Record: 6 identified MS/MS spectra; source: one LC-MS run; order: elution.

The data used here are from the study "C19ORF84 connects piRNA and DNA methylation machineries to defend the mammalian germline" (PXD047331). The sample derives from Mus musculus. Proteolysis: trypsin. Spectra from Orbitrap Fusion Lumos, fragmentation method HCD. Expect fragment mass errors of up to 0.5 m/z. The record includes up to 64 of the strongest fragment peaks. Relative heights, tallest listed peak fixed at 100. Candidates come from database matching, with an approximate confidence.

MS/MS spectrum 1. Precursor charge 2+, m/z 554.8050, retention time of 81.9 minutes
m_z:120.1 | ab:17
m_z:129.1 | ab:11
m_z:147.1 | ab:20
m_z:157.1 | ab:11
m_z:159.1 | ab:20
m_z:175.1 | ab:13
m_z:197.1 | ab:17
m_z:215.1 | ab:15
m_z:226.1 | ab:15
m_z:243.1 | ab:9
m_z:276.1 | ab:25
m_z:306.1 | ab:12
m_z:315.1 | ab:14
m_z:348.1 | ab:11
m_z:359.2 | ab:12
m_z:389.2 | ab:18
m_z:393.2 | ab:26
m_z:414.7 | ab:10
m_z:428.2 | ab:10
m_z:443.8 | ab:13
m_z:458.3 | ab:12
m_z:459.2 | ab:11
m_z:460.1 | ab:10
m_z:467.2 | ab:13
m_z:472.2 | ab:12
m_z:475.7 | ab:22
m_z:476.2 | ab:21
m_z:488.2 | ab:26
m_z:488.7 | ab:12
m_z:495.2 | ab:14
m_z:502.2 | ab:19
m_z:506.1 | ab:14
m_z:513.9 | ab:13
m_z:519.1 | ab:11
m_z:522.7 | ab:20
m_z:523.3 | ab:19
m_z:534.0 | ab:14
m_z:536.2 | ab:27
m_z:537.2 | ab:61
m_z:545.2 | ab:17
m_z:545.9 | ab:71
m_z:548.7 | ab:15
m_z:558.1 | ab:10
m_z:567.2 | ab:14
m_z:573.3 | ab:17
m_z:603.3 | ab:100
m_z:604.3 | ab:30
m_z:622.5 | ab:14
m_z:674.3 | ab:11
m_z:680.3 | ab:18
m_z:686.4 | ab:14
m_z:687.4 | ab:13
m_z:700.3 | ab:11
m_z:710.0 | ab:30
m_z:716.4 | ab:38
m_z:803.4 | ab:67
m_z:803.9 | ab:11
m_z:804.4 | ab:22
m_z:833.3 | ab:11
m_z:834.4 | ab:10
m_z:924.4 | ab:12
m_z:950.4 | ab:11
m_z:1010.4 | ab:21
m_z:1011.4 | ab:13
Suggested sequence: TGM[+15.9949]SITLITR (prob. 99%)
Peak labels:
m_z:120.1 | ab:17 | ion:none
m_z:129.1 | ab:11 | ion:none
m_z:147.1 | ab:20 | ion:none
m_z:157.1 | ab:11 | ion:y1-H2O
m_z:159.1 | ab:20 | ion:b2
m_z:175.1 | ab:13 | ion:y1
m_z:197.1 | ab:17 | ion:none
m_z:215.1 | ab:15 | ion:none
m_z:226.1 | ab:15 | ion:none
m_z:243.1 | ab:9 | ion:none
m_z:276.1 | ab:25 | ion:y2
m_z:306.1 | ab:12 | ion:b3
m_z:315.1 | ab:14 | ion:none
m_z:348.1 | ab:11 | ion:none
m_z:359.2 | ab:12 | ion:none
m_z:389.2 | ab:18 | ion:y3
m_z:393.2 | ab:26 | ion:b4
m_z:414.7 | ab:10 | ion:none
m_z:428.2 | ab:10 | ion:none
m_z:443.8 | ab:13 | ion:none
m_z:458.3 | ab:12 | ion:none
m_z:459.2 | ab:11 | ion:none
m_z:460.1 | ab:10 | ion:none
m_z:467.2 | ab:13 | ion:none
m_z:472.2 | ab:12 | ion:none
m_z:475.7 | ab:22 | ion:y8 2+
m_z:476.2 | ab:21 | ion:none
m_z:488.2 | ab:26 | ion:b5-H2O
m_z:488.7 | ab:12 | ion:none
m_z:495.2 | ab:14 | ion:none
m_z:502.2 | ab:19 | ion:y4
m_z:506.1 | ab:14 | ion:b5
m_z:513.9 | ab:13 | ion:none
m_z:519.1 | ab:11 | ion:none
m_z:522.7 | ab:20 | ion:none
m_z:523.3 | ab:19 | ion:none
m_z:534.0 | ab:14 | ion:none
m_z:536.2 | ab:27 | ion:none
m_z:537.2 | ab:61 | ion:none
m_z:545.2 | ab:17 | ion:none
m_z:545.9 | ab:71 | ion:prec-H2O 2+
m_z:548.7 | ab:15 | ion:none
m_z:558.1 | ab:10 | ion:none
m_z:567.2 | ab:14 | ion:none
m_z:573.3 | ab:17 | ion:none
m_z:603.3 | ab:100 | ion:y5
m_z:604.3 | ab:30 | ion:y5 13C
m_z:622.5 | ab:14 | ion:none
m_z:674.3 | ab:11 | ion:none
m_z:680.3 | ab:18 | ion:none
m_z:686.4 | ab:14 | ion:none
m_z:687.4 | ab:13 | ion:none
m_z:700.3 | ab:11 | ion:none
m_z:710.0 | ab:30 | ion:none
m_z:716.4 | ab:38 | ion:y6
m_z:803.4 | ab:67 | ion:y7
m_z:803.9 | ab:11 | ion:none
m_z:804.4 | ab:22 | ion:none
m_z:833.3 | ab:11 | ion:b8
m_z:834.4 | ab:10 | ion:none
m_z:924.4 | ab:12 | ion:none
m_z:950.4 | ab:11 | ion:y8
m_z:1010.4 | ab:21 | ion:none
m_z:1011.4 | ab:13 | ion:none

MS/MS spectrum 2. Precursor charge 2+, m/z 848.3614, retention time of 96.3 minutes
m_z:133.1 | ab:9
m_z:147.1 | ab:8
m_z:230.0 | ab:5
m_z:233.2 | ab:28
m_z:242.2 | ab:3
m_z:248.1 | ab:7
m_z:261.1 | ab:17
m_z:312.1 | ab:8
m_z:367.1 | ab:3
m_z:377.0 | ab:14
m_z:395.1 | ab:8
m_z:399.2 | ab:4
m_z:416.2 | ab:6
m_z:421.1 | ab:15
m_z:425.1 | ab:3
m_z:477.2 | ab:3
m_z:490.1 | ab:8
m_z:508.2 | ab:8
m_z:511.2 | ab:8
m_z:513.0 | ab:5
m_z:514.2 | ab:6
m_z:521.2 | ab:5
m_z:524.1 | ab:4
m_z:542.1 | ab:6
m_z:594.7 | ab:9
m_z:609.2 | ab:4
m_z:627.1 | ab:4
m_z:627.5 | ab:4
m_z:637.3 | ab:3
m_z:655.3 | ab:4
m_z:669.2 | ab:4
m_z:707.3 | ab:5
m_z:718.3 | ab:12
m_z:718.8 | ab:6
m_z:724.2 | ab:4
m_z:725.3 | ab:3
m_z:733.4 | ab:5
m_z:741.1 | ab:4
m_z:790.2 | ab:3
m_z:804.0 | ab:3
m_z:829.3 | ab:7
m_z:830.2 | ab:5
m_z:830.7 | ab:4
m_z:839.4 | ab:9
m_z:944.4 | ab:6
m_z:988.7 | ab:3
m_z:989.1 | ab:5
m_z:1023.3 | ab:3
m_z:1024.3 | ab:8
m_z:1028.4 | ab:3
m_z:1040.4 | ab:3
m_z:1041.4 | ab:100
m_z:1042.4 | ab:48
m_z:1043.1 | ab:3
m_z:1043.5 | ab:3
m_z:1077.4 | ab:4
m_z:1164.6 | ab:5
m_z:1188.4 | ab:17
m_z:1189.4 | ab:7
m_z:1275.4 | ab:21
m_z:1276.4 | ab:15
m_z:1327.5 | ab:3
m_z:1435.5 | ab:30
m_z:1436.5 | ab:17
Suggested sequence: FIC[+57.0215]SFPDC[+57.0215]SASYNK (prob. 99%)
Peak labels:
m_z:133.1 | ab:9 | ion:none
m_z:147.1 | ab:8 | ion:y1
m_z:230.0 | ab:5 | ion:none
m_z:233.2 | ab:28 | ion:a2
m_z:242.2 | ab:3 | ion:none
m_z:248.1 | ab:7 | ion:none
m_z:261.1 | ab:17 | ion:y2 or b2
m_z:312.1 | ab:8 | ion:none
m_z:367.1 | ab:3 | ion:none
m_z:377.0 | ab:14 | ion:none
m_z:395.1 | ab:8 | ion:none
m_z:399.2 | ab:4 | ion:none
m_z:416.2 | ab:6 | ion:none
m_z:421.1 | ab:15 | ion:b3
m_z:425.1 | ab:3 | ion:none
m_z:477.2 | ab:3 | ion:none
m_z:490.1 | ab:8 | ion:b4-H2O
m_z:508.2 | ab:8 | ion:b4
m_z:511.2 | ab:8 | ion:y4
m_z:513.0 | ab:5 | ion:none
m_z:514.2 | ab:6 | ion:none
m_z:521.2 | ab:5 | ion:y9 2+
m_z:524.1 | ab:4 | ion:none
m_z:542.1 | ab:6 | ion:none
m_z:594.7 | ab:9 | ion:y10 2+
m_z:609.2 | ab:4 | ion:none
m_z:627.1 | ab:4 | ion:none
m_z:627.5 | ab:4 | ion:none
m_z:637.3 | ab:3 | ion:b5-H2O
m_z:655.3 | ab:4 | ion:b5
m_z:669.2 | ab:4 | ion:y6
m_z:707.3 | ab:5 | ion:none
m_z:718.3 | ab:12 | ion:y12 2+
m_z:718.8 | ab:6 | ion:none
m_z:724.2 | ab:4 | ion:a6
m_z:725.3 | ab:3 | ion:none
m_z:733.4 | ab:5 | ion:none
m_z:741.1 | ab:4 | ion:none
m_z:790.2 | ab:3 | ion:none
m_z:804.0 | ab:3 | ion:none
m_z:829.3 | ab:7 | ion:y7
m_z:830.2 | ab:5 | ion:none
m_z:830.7 | ab:4 | ion:none
m_z:839.4 | ab:9 | ion:prec-H2O 2+
m_z:944.4 | ab:6 | ion:y8
m_z:988.7 | ab:3 | ion:none
m_z:989.1 | ab:5 | ion:none
m_z:1023.3 | ab:3 | ion:y9-H2O
m_z:1024.3 | ab:8 | ion:y9-NH3
m_z:1028.4 | ab:3 | ion:none
m_z:1040.4 | ab:3 | ion:none
m_z:1041.4 | ab:100 | ion:y9
m_z:1042.4 | ab:48 | ion:y9 13C
m_z:1043.1 | ab:3 | ion:none
m_z:1043.5 | ab:3 | ion:none
m_z:1077.4 | ab:4 | ion:none
m_z:1164.6 | ab:5 | ion:none
m_z:1188.4 | ab:17 | ion:y10
m_z:1189.4 | ab:7 | ion:y10 13C
m_z:1275.4 | ab:21 | ion:y11
m_z:1276.4 | ab:15 | ion:y11 13C
m_z:1327.5 | ab:3 | ion:none
m_z:1435.5 | ab:30 | ion:y12 or b12
m_z:1436.5 | ab:17 | ion:none

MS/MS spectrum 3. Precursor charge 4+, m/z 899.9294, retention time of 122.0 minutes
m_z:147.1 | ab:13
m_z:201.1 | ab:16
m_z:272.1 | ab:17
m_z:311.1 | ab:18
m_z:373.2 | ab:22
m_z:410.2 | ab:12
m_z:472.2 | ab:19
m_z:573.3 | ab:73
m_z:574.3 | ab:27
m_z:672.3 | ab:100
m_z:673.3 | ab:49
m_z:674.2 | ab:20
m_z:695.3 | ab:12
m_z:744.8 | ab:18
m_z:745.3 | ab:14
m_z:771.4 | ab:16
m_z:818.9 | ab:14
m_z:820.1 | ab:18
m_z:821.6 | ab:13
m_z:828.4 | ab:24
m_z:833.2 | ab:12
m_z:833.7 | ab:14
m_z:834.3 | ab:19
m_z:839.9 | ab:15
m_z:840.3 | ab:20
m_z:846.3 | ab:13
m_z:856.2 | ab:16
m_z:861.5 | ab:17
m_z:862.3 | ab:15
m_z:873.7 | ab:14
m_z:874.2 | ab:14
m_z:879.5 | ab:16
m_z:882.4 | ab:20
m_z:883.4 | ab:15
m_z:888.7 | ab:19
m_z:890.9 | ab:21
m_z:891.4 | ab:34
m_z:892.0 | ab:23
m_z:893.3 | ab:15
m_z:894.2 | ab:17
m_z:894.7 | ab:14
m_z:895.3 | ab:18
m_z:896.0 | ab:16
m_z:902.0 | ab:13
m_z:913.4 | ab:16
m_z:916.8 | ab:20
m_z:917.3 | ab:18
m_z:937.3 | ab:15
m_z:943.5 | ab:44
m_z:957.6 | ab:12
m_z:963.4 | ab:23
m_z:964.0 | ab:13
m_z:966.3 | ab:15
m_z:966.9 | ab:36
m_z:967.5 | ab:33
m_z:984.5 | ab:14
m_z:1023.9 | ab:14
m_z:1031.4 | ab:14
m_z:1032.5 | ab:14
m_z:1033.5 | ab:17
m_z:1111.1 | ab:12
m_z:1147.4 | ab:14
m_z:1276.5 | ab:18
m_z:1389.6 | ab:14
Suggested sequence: FDDNSIQLFGPGIQPHHC[+57.0215]DLTNM[+15.9949]DGVVTVTPR (prob. 90%)
Peak labels:
m_z:147.1 | ab:13 | ion:none
m_z:201.1 | ab:16 | ion:none
m_z:272.1 | ab:17 | ion:y2
m_z:311.1 | ab:18 | ion:none
m_z:373.2 | ab:22 | ion:y3
m_z:410.2 | ab:12 | ion:none
m_z:472.2 | ab:19 | ion:y4
m_z:573.3 | ab:73 | ion:y5
m_z:574.3 | ab:27 | ion:y5 13C
m_z:672.3 | ab:100 | ion:y6
m_z:673.3 | ab:49 | ion:y6 13C
m_z:674.2 | ab:20 | ion:none
m_z:695.3 | ab:12 | ion:none
m_z:744.8 | ab:18 | ion:none
m_z:745.3 | ab:14 | ion:none
m_z:771.4 | ab:16 | ion:y7
m_z:818.9 | ab:14 | ion:none
m_z:820.1 | ab:18 | ion:none
m_z:821.6 | ab:13 | ion:none
m_z:828.4 | ab:24 | ion:y8
m_z:833.2 | ab:12 | ion:none
m_z:833.7 | ab:14 | ion:none
m_z:834.3 | ab:19 | ion:none
m_z:839.9 | ab:15 | ion:y23 3+
m_z:840.3 | ab:20 | ion:none
m_z:846.3 | ab:13 | ion:none
m_z:856.2 | ab:16 | ion:none
m_z:861.5 | ab:17 | ion:none
m_z:862.3 | ab:15 | ion:none
m_z:873.7 | ab:14 | ion:none
m_z:874.2 | ab:14 | ion:none
m_z:879.5 | ab:16 | ion:none
m_z:882.4 | ab:20 | ion:none
m_z:883.4 | ab:15 | ion:none
m_z:888.7 | ab:19 | ion:none
m_z:890.9 | ab:21 | ion:none
m_z:891.4 | ab:34 | ion:none
m_z:892.0 | ab:23 | ion:none
m_z:893.3 | ab:15 | ion:none
m_z:894.2 | ab:17 | ion:none
m_z:894.7 | ab:14 | ion:none
m_z:895.3 | ab:18 | ion:prec-H2O 4+
m_z:896.0 | ab:16 | ion:none
m_z:902.0 | ab:13 | ion:none
m_z:913.4 | ab:16 | ion:none
m_z:916.8 | ab:20 | ion:none
m_z:917.3 | ab:18 | ion:none
m_z:937.3 | ab:15 | ion:none
m_z:943.5 | ab:44 | ion:y9
m_z:957.6 | ab:12 | ion:none
m_z:963.4 | ab:23 | ion:none
m_z:964.0 | ab:13 | ion:none
m_z:966.3 | ab:15 | ion:none
m_z:966.9 | ab:36 | ion:none
m_z:967.5 | ab:33 | ion:none
m_z:984.5 | ab:14 | ion:y17 2+
m_z:1023.9 | ab:14 | ion:none
m_z:1031.4 | ab:14 | ion:none
m_z:1032.5 | ab:14 | ion:b18 2+
m_z:1033.5 | ab:17 | ion:y18 2+
m_z:1111.1 | ab:12 | ion:none
m_z:1147.4 | ab:14 | ion:none
m_z:1276.5 | ab:18 | ion:none
m_z:1389.6 | ab:14 | ion:none

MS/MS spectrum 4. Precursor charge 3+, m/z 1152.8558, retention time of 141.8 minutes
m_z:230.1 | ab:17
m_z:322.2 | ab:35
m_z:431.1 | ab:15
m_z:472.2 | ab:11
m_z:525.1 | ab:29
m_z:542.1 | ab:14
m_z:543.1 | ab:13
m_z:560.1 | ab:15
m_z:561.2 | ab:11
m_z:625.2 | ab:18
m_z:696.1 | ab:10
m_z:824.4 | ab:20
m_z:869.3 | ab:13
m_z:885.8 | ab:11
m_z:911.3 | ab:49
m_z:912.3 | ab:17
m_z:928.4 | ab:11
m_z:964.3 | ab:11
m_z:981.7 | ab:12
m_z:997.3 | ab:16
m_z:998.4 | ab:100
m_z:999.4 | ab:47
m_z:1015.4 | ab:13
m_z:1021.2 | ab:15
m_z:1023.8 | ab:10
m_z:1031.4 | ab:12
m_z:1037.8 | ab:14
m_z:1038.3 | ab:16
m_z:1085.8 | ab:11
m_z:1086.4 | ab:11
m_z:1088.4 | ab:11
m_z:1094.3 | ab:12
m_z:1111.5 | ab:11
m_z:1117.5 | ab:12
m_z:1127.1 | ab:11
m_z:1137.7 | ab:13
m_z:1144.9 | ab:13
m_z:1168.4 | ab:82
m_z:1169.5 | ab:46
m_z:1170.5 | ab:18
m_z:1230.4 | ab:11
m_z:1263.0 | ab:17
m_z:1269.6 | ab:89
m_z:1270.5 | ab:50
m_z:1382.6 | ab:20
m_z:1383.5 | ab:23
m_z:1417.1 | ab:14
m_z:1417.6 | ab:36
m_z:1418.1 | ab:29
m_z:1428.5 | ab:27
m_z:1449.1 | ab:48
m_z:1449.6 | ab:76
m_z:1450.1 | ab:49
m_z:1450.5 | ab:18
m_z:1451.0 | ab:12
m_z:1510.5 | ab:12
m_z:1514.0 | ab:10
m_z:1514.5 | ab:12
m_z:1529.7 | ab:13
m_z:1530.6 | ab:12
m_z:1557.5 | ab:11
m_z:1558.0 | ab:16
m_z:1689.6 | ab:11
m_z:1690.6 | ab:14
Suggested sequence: NDNSEPQM[+15.9949]VHLM[+15.9949]PELC[+57.0215]FLTGLSSQATSDFR (prob. 99%)
Peak labels:
m_z:230.1 | ab:17 | ion:b2
m_z:322.2 | ab:35 | ion:y2
m_z:431.1 | ab:15 | ion:b4
m_z:472.2 | ab:11 | ion:none
m_z:525.1 | ab:29 | ion:none
m_z:542.1 | ab:14 | ion:b5-H2O
m_z:543.1 | ab:13 | ion:none
m_z:560.1 | ab:15 | ion:b5
m_z:561.2 | ab:11 | ion:none
m_z:625.2 | ab:18 | ion:y5
m_z:696.1 | ab:10 | ion:none
m_z:824.4 | ab:20 | ion:y7
m_z:869.3 | ab:13 | ion:none
m_z:885.8 | ab:11 | ion:none
m_z:911.3 | ab:49 | ion:y8
m_z:912.3 | ab:17 | ion:y8 13C
m_z:928.4 | ab:11 | ion:none
m_z:964.3 | ab:11 | ion:b16 2+
m_z:981.7 | ab:12 | ion:none
m_z:997.3 | ab:16 | ion:none
m_z:998.4 | ab:100 | ion:y9
m_z:999.4 | ab:47 | ion:y9 13C
m_z:1015.4 | ab:13 | ion:y18 2+
m_z:1021.2 | ab:15 | ion:none
m_z:1023.8 | ab:10 | ion:none
m_z:1031.4 | ab:12 | ion:b9
m_z:1037.8 | ab:14 | ion:b17 2+
m_z:1038.3 | ab:16 | ion:none
m_z:1085.8 | ab:11 | ion:none
m_z:1086.4 | ab:11 | ion:none
m_z:1088.4 | ab:11 | ion:y19 2+
m_z:1094.3 | ab:12 | ion:b18 2+
m_z:1111.5 | ab:11 | ion:y10
m_z:1117.5 | ab:12 | ion:none
m_z:1127.1 | ab:11 | ion:none
m_z:1137.7 | ab:13 | ion:none
m_z:1144.9 | ab:13 | ion:b19 2+ or y20 2+
m_z:1168.4 | ab:82 | ion:b10 or y11
m_z:1169.5 | ab:46 | ion:none
m_z:1170.5 | ab:18 | ion:none
m_z:1230.4 | ab:11 | ion:b21 2+
m_z:1263.0 | ab:17 | ion:y22 2+
m_z:1269.6 | ab:89 | ion:y12
m_z:1270.5 | ab:50 | ion:y12 13C
m_z:1382.6 | ab:20 | ion:y13
m_z:1383.5 | ab:23 | ion:none
m_z:1417.1 | ab:14 | ion:b25 2+
m_z:1417.6 | ab:36 | ion:none
m_z:1418.1 | ab:29 | ion:none
m_z:1428.5 | ab:27 | ion:b12
m_z:1449.1 | ab:48 | ion:none
m_z:1449.6 | ab:76 | ion:y25 2+
m_z:1450.1 | ab:49 | ion:none
m_z:1450.5 | ab:18 | ion:none
m_z:1451.0 | ab:12 | ion:none
m_z:1510.5 | ab:12 | ion:b27 2+
m_z:1514.0 | ab:10 | ion:y26 2+
m_z:1514.5 | ab:12 | ion:none
m_z:1529.7 | ab:13 | ion:y14
m_z:1530.6 | ab:12 | ion:y14 13C
m_z:1557.5 | ab:11 | ion:y27 2+
m_z:1558.0 | ab:16 | ion:none
m_z:1689.6 | ab:11 | ion:y15
m_z:1690.6 | ab:14 | ion:y15 13C

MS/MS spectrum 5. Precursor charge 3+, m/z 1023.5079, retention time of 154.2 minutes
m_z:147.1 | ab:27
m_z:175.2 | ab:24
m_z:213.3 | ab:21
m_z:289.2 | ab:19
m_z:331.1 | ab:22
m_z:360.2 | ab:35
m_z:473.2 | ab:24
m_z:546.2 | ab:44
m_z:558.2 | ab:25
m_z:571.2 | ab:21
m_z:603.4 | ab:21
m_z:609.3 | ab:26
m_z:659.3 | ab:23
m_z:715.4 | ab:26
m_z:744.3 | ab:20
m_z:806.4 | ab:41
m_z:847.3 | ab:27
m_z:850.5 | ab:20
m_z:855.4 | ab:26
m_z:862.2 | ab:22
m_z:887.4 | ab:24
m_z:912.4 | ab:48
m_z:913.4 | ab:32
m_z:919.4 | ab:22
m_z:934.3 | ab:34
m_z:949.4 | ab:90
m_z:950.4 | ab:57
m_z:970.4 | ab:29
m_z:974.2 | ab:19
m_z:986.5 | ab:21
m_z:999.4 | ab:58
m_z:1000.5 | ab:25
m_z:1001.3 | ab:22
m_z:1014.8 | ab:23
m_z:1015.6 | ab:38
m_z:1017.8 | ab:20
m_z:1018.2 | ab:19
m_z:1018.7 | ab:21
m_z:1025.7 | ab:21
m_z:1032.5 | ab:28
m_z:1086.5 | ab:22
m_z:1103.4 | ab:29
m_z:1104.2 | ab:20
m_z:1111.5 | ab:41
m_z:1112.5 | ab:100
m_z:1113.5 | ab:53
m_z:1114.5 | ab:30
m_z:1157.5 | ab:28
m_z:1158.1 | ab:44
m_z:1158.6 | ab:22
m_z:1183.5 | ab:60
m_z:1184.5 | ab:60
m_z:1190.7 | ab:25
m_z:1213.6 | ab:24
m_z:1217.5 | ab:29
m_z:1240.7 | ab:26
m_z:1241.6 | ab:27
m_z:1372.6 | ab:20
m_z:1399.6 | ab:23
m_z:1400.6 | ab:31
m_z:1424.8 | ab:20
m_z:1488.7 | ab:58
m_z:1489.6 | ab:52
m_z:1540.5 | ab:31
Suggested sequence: TNDPFTQEVALVTLGNNAAYSFNQNAIR (prob. 90%)
Peak labels:
m_z:147.1 | ab:27 | ion:none
m_z:175.2 | ab:24 | ion:y1
m_z:213.3 | ab:21 | ion:none
m_z:289.2 | ab:19 | ion:none
m_z:331.1 | ab:22 | ion:b3
m_z:360.2 | ab:35 | ion:none
m_z:473.2 | ab:24 | ion:y4
m_z:546.2 | ab:44 | ion:none
m_z:558.2 | ab:25 | ion:b5-NH3
m_z:571.2 | ab:21 | ion:none
m_z:603.4 | ab:21 | ion:none
m_z:609.3 | ab:26 | ion:none
m_z:659.3 | ab:23 | ion:b6-NH3
m_z:715.4 | ab:26 | ion:y6
m_z:744.3 | ab:20 | ion:none
m_z:806.4 | ab:41 | ion:none
m_z:847.3 | ab:27 | ion:none
m_z:850.5 | ab:20 | ion:none
m_z:855.4 | ab:26 | ion:none
m_z:862.2 | ab:22 | ion:none
m_z:887.4 | ab:24 | ion:none
m_z:912.4 | ab:48 | ion:none
m_z:913.4 | ab:32 | ion:none
m_z:919.4 | ab:22 | ion:none
m_z:934.3 | ab:34 | ion:b18-H2O 2+
m_z:949.4 | ab:90 | ion:y8
m_z:950.4 | ab:57 | ion:y8 13C
m_z:970.4 | ab:29 | ion:none
m_z:974.2 | ab:19 | ion:none
m_z:986.5 | ab:21 | ion:none
m_z:999.4 | ab:58 | ion:none
m_z:1000.5 | ab:25 | ion:none
m_z:1001.3 | ab:22 | ion:none
m_z:1014.8 | ab:23 | ion:none
m_z:1015.6 | ab:38 | ion:none
m_z:1017.8 | ab:20 | ion:prec-H2O 3+
m_z:1018.2 | ab:19 | ion:none
m_z:1018.7 | ab:21 | ion:none
m_z:1025.7 | ab:21 | ion:none
m_z:1032.5 | ab:28 | ion:b9
m_z:1086.5 | ab:22 | ion:b10-NH3
m_z:1103.4 | ab:29 | ion:b10
m_z:1104.2 | ab:20 | ion:none
m_z:1111.5 | ab:41 | ion:none
m_z:1112.5 | ab:100 | ion:y9
m_z:1113.5 | ab:53 | ion:y9 13C
m_z:1114.5 | ab:30 | ion:none
m_z:1157.5 | ab:28 | ion:none
m_z:1158.1 | ab:44 | ion:none
m_z:1158.6 | ab:22 | ion:none
m_z:1183.5 | ab:60 | ion:y10
m_z:1184.5 | ab:60 | ion:none
m_z:1190.7 | ab:25 | ion:none
m_z:1213.6 | ab:24 | ion:none
m_z:1217.5 | ab:29 | ion:none
m_z:1240.7 | ab:26 | ion:none
m_z:1241.6 | ab:27 | ion:none
m_z:1372.6 | ab:20 | ion:none
m_z:1399.6 | ab:23 | ion:b13-NH3
m_z:1400.6 | ab:31 | ion:none
m_z:1424.8 | ab:20 | ion:none
m_z:1488.7 | ab:58 | ion:none
m_z:1489.6 | ab:52 | ion:none
m_z:1540.5 | ab:31 | ion:none

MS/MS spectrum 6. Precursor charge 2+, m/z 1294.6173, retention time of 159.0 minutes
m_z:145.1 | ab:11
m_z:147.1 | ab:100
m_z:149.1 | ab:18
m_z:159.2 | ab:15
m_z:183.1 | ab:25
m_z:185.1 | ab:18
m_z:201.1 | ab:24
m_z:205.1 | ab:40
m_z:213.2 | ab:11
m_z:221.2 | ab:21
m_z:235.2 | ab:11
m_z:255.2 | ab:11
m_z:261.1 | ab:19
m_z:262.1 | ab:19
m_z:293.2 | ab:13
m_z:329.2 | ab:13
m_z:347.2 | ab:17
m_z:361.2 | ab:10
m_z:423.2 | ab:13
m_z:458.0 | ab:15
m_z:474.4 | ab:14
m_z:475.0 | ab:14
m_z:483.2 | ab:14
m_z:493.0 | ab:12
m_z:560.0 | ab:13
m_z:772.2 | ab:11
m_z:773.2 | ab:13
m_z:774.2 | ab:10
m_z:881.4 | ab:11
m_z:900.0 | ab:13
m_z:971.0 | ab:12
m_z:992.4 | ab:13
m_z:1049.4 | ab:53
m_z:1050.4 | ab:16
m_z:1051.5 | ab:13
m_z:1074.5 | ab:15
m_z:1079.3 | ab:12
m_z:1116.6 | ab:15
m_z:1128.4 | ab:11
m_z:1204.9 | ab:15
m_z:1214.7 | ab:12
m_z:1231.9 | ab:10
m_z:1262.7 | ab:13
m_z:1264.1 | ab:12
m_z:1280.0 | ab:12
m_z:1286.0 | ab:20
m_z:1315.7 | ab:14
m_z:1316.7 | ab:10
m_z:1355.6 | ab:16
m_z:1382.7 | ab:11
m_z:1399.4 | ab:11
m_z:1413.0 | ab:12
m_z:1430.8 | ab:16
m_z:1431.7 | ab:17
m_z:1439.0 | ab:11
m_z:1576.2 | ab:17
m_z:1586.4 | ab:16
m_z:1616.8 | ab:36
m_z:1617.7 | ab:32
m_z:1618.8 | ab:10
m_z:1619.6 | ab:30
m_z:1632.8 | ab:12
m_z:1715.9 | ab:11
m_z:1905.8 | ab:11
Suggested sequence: C[+57.0215]YVDM[+15.9949]STVDADTVTELAQVIVSR (prob. 90%)
Peak labels:
m_z:145.1 | ab:11 | ion:none
m_z:147.1 | ab:100 | ion:none
m_z:149.1 | ab:18 | ion:none
m_z:159.2 | ab:15 | ion:none
m_z:183.1 | ab:25 | ion:none
m_z:185.1 | ab:18 | ion:none
m_z:201.1 | ab:24 | ion:none
m_z:205.1 | ab:40 | ion:none
m_z:213.2 | ab:11 | ion:none
m_z:221.2 | ab:21 | ion:none
m_z:235.2 | ab:11 | ion:none
m_z:255.2 | ab:11 | ion:none
m_z:261.1 | ab:19 | ion:none
m_z:262.1 | ab:19 | ion:y2
m_z:293.2 | ab:13 | ion:none
m_z:329.2 | ab:13 | ion:none
m_z:347.2 | ab:17 | ion:none
m_z:361.2 | ab:10 | ion:y3
m_z:423.2 | ab:13 | ion:b3
m_z:458.0 | ab:15 | ion:none
m_z:474.4 | ab:14 | ion:y4
m_z:475.0 | ab:14 | ion:none
m_z:483.2 | ab:14 | ion:none
m_z:493.0 | ab:12 | ion:none
m_z:560.0 | ab:13 | ion:none
m_z:772.2 | ab:11 | ion:b6
m_z:773.2 | ab:13 | ion:none
m_z:774.2 | ab:10 | ion:none
m_z:881.4 | ab:11 | ion:none
m_z:900.0 | ab:13 | ion:none
m_z:971.0 | ab:12 | ion:none
m_z:992.4 | ab:13 | ion:none
m_z:1049.4 | ab:53 | ion:none
m_z:1050.4 | ab:16 | ion:none
m_z:1051.5 | ab:13 | ion:none
m_z:1074.5 | ab:15 | ion:none
m_z:1079.3 | ab:12 | ion:none
m_z:1116.6 | ab:15 | ion:none
m_z:1128.4 | ab:11 | ion:none
m_z:1204.9 | ab:15 | ion:none
m_z:1214.7 | ab:12 | ion:y11
m_z:1231.9 | ab:10 | ion:none
m_z:1262.7 | ab:13 | ion:none
m_z:1264.1 | ab:12 | ion:none
m_z:1280.0 | ab:12 | ion:none
m_z:1286.0 | ab:20 | ion:none
m_z:1315.7 | ab:14 | ion:y12
m_z:1316.7 | ab:10 | ion:y12 13C
m_z:1355.6 | ab:16 | ion:none
m_z:1382.7 | ab:11 | ion:none
m_z:1399.4 | ab:11 | ion:none
m_z:1413.0 | ab:12 | ion:none
m_z:1430.8 | ab:16 | ion:y13
m_z:1431.7 | ab:17 | ion:y13 13C
m_z:1439.0 | ab:11 | ion:none
m_z:1576.2 | ab:17 | ion:none
m_z:1586.4 | ab:16 | ion:none
m_z:1616.8 | ab:36 | ion:y15
m_z:1617.7 | ab:32 | ion:y15 13C
m_z:1618.8 | ab:10 | ion:none
m_z:1619.6 | ab:30 | ion:none
m_z:1632.8 | ab:12 | ion:none
m_z:1715.9 | ab:11 | ion:y16
m_z:1905.8 | ab:11 | ion:none